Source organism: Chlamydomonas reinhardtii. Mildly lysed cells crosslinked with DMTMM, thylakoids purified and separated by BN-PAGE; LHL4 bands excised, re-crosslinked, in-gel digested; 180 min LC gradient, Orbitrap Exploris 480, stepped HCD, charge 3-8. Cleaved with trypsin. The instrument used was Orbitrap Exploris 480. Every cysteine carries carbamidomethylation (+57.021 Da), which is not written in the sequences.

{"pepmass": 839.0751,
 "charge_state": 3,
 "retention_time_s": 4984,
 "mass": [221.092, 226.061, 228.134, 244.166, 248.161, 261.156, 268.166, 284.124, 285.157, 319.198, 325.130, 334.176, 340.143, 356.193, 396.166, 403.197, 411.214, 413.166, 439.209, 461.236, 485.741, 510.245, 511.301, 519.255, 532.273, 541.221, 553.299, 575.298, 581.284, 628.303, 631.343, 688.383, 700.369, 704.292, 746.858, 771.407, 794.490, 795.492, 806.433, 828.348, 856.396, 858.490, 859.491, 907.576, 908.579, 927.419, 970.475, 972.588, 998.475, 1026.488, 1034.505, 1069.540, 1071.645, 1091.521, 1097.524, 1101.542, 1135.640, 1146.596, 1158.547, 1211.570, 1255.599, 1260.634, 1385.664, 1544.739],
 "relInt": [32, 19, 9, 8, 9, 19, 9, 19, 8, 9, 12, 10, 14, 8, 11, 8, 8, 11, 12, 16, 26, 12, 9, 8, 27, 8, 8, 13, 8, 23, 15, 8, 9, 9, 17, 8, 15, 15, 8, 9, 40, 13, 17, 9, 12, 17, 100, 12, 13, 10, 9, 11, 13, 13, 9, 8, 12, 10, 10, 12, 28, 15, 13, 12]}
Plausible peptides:
- GPLQNLSDHLANPGTNN(+0.98)AFAYATK - 50%
- GPLQNLSDHLANPGTN(+0.98)NAFAYATK - 40%
From protein: Chlorophyll a-b binding protein, chloroplastic (LhcII-4, Q93VE0)
Taxon: Chlamydomonas reinhardtii
Ions assigned (first sequence): y2 (248.161) | y3 (319.198) | y5 (553.299) | y6 (700.369) | y7 (771.407) | y11 (1158.547) | y12 (1255.599) | y12 2+ (628.303) | b3 (268.166) | b11 (1146.596) | b12 (1260.634)